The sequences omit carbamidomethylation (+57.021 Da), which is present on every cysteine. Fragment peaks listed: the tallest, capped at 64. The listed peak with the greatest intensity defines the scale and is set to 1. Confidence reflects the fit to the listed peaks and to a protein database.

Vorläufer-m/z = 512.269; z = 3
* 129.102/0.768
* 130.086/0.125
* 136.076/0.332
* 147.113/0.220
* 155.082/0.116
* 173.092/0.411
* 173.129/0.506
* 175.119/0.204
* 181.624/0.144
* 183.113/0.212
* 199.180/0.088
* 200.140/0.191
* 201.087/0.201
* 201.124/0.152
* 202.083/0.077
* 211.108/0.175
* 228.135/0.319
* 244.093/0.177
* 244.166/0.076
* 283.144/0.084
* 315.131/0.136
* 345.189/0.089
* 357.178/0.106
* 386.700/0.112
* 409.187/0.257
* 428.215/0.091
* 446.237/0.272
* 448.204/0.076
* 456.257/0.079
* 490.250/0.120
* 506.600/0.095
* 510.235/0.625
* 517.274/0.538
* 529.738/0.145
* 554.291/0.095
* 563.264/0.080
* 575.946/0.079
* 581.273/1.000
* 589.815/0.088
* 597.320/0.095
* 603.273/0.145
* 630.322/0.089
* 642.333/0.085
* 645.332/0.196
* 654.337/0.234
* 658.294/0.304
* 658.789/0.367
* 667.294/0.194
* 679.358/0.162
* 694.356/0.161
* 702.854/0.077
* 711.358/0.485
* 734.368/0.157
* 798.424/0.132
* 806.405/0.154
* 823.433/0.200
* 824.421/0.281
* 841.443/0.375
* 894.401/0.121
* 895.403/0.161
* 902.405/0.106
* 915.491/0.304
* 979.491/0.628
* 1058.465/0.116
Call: LNEAKPSTIATSM(+15.99)R - very strong
Modifications: oxidation on M13; Elemental formula: C63H111N19O23S; Theoretical neutral mass: 1533.7821 Da; Explained intensity: 59%; Bond coverage: 10 of 13; Neutral mass: 1533.785 Da; Order taken from the database: P6-T8, S12-M13
Fragment assignments:
internal AT-18: 155.082
internal AT: 173.092
y1: 175.119
a2: 200.140
internal EA: 201.087
b2-17: 211.108
b2: 228.135
internal NE: 244.093
internal NEA: 315.131
y3-64: 345.189
b3: 357.178
y3: 409.187
b4: 428.215
y4-64: 446.237
y9(2+): 490.250
y4: 510.235
y5-64: 517.274
y10(2+): 554.291
y5-18: 563.264
y5: 581.273
y11(2+): 589.815
y12-18(2+): 645.332
y12(2+): 654.337
y13-64(2+): 679.358
y6: 694.356
y13(2+): 711.358
b8-18: 823.433
b8-17: 824.421
b8: 841.443
y9-64: 915.491
y9: 979.491

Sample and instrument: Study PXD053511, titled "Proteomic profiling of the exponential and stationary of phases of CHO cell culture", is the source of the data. The specimen is from Cricetulus griseus. A non-antibody-producing CHO-K1GS cell line was grown in shake flasks to compare the proteome of exponential and stationary growth phases. Cells were harvested at 96 h (exponential, n = 4 flasks) and at 168 h (stationary, n = 4 flasks) after seeding. Proteolysis: trypsin. MS instrument: Orbitrap Eclipse | fragmentation: HCD.